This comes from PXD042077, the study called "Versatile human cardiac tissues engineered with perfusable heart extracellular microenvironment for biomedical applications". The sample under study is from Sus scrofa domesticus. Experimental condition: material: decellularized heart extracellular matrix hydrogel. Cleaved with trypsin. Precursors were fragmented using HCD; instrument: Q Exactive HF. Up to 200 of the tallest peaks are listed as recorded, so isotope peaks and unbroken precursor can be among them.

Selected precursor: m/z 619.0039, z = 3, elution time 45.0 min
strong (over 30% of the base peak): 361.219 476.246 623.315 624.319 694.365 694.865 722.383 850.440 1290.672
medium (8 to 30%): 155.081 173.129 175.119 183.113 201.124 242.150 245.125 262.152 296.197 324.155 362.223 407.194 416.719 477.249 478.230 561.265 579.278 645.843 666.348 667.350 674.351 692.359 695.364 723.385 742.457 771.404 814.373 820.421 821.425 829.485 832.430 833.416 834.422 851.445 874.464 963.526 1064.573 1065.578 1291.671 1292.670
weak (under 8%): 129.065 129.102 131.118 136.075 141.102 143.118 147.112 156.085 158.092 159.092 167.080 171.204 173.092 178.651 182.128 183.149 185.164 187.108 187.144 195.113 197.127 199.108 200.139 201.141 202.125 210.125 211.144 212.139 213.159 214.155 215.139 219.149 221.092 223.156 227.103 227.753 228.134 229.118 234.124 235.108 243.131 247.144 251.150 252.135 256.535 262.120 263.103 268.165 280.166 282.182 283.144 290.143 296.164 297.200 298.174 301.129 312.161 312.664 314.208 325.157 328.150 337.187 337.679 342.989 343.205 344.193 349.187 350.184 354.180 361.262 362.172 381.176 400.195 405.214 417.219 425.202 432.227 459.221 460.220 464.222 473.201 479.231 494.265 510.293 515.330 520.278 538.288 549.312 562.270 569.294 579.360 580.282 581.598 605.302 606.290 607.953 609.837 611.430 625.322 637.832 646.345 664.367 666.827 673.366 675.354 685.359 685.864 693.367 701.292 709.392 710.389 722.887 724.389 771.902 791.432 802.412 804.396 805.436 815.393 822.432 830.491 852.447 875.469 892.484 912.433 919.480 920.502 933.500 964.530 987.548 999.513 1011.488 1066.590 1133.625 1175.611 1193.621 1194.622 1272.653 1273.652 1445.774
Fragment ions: 175.12 = y1 +R; 262.15 = y2 +S; 361.22 = y3 +V; 476.25 = y4 +D; 623.32 = y5 +F; 312.16 = y5++; 722.38 = y6 +V; 850.44 = y7 +Q; 963.53 = y8 +L; 1064.57 = y9 +T; 1193.62 = y10 +E; 1290.67 = y11 +P; 645.84 = y11++; 694.37 = y12++ +P; 771.40 = y14++ +PG; 201.12 = b2 +IS; 314.21 = b3 +I; 791.43 = b8; 892.48 = b9 +T; 1133.63 = b11 +LQ; 158.09 = y1-NH3; 245.13 = y2-NH3; 343.21 = y3-H2O; 344.19 = y3-NH3; 459.22 = y4-NH3; 605.30 = y5-H2O; 606.29 = y5-NH3; 832.43 = y7-H2O; 833.42 = y7-NH3; 416.72 = y7-H2O++; 1175.61 = y10-H2O; 1272.65 = y11-H2O; 1273.65 = y11-NH3; 685.36 = y12-H2O++; 183.11 = b2-H2O; 296.20 = b3-H2O; 874.46 = b9-H2O; 987.55 = b10-H2O; 173.13 = a2; 155.08 = internal PG; 183.15 = internal IP-CO; 187.11 = internal VS; 187.14 = internal TL-CO; 195.11 = internal PP; 197.13 = internal TL-H2O; 199.11 = internal PE-CO; 200.14 = internal QV-CO; 211.14 = internal IP; 214.16 = internal LQ-CO; 215.14 = internal TL; 219.15 = internal VF-CO; 227.10 = internal PE; 228.13 = internal QV; 235.11 = internal FD-CO; 242.15 = internal LQ; 247.14 = internal VF; 252.14 = internal PGP; 263.10 = internal FD; 268.17 = internal IPG; 280.17 = internal SIP-H2O; 298.17 = internal SIP; 324.16 = internal PPE; 328.15 = internal PET; 349.19 = internal PGPP; 362.17 = internal VFD; 381.18 = internal GPPE; 425.20 = internal PPET; 478.23 = internal PGPPE; 538.29 = internal PPETL; 569.29 = internal PETLQ; 579.28 = internal PGPPET; 666.35 = internal PPETLQ; 156.09 = internal PG isotope; 202.13 = b2 isotope; 297.20 = b3-H2O isotope; 312.66 = y5++ isotope; 325.16 = internal PPE isotope; 362.22 = y3 isotope; 417.22 = y7-H2O++ isotope; 477.25 = y4 isotope; 479.23 = internal PGPPE isotope; 580.28 = internal PGPPET isotope; 624.32 = y5 isotope; 625.32 = y5 2nd isotope; 646.35 = y11++ isotope; 685.86 = y12-H2O++ isotope; 694.87 = y12++ isotope; 695.36 = y12++ 2nd isotope; 723.39 = y6 isotope; 724.39 = y6 2nd isotope; 771.90 = y14++ isotope; 834.42 = y7-NH3 isotope; 851.45 = y7 isotope; 852.45 = y7 2nd isotope; 875.47 = b9-H2O isotope; 964.53 = y8 isotope; 1065.58 = y9 isotope; 1066.59 = y9 2nd isotope; 1194.62 = y10 isotope; 1291.67 = y11 isotope; 1292.67 = y11 2nd isotope
Peptide: ISIPGPPETLQVFDVSR
Est. probability: 99%
Modified residues: none
Chemical formula: C84H135N21O26
Error: +0.6 ppm
Share of listed intensity explained: 75%
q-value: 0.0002
Neutral mass: 1853.990 Da